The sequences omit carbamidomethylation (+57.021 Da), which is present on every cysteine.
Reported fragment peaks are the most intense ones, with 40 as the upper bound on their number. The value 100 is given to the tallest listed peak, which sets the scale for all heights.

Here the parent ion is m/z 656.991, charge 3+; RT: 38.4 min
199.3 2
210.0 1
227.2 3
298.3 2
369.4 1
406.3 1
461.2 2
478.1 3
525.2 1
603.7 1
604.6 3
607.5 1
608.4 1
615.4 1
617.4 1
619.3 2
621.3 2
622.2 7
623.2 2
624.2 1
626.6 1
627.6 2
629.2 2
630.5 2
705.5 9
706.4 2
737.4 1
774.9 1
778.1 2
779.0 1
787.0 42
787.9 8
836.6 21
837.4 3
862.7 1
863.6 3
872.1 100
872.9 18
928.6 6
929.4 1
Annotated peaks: 604.6 -> y11++, 705.5 -> y13++, 787.0 -> y14++, 836.6 -> y15++, 872.1 -> y16++, 928.6 -> y17++, 227.2 -> b2, 629.2 -> b6-H2O
Proposed peptide: ILAVYSNNDNKESN[Deamidated]TSAK
Probability: 0.50
Not ruled out: ILAVYSNN[Deamidated]DNKESNTSAK, probability 0.15; ILAVYSN[Deamidated]NDNKESNTSAK, probability 0.15; ILAVYSNNDN[Deamidated]KESNTSAK, probability 0.15
Measured neutral mass: 1967.951 Da

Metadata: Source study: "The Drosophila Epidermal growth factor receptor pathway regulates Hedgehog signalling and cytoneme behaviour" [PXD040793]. In terms of species, the sample is from Drosophila melanogaster. Sample details: material: whole larvae; genotype: act-Gal4, Gal80ts > UAS-Ihog-RFP; treatment: RFP-Trap pull-down of Ihog-RFP; time: 18 h transgene expression; extract: RFP-Trap immunoprecipitate. Enzymatic digestion was performed using trypsin. MS/MS on LTQ Orbitrap Velos, fragmentation by CID. Expect fragment mass errors of up to 0.5 m/z.